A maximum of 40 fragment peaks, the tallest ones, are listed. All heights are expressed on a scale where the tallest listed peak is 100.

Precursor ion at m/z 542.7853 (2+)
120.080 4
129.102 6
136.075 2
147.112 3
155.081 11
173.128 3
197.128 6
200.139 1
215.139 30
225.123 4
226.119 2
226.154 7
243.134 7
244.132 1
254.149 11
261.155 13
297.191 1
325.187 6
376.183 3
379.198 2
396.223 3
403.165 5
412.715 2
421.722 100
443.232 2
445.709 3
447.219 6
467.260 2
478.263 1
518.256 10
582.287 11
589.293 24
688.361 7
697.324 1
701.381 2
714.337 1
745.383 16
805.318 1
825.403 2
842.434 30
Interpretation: ELPGVAAADNK
Estimated probability: 99%
PTMs: none | Calculated monoisotopic mass: 1083.5560 Da | Mass error: +0.0 ppm | Matched intensity: 85% | Bond coverage: 10 of 10 | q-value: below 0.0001 | Measured neutral mass: 1083.556 Da
Peak annotations:
421.722 y9^2
842.434 y9
215.139 a2
589.293 y6
745.383 y8
261.155 y2
155.081 PG internal
254.149 PGV internal
518.256 y5
688.361 y7
243.134 b2
325.187 PGVA internal
447.219 y4
129.102 y1-18
225.123 b2-18
396.223 PGVAA internal
147.112 y1
376.183 y3
467.260 PGVAAA internal
379.198 b4-18
412.715 y9-18^2
825.403 y9-17
478.263 y10^2
244.132 y2-17

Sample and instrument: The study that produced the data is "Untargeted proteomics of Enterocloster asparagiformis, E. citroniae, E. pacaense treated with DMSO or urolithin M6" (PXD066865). Experimental condition: material: cell lysate; treatment: vehicle (DMSO); time: 4 h. Proteolysis was carried out with trypsin. MS instrument: Orbitrap Fusion.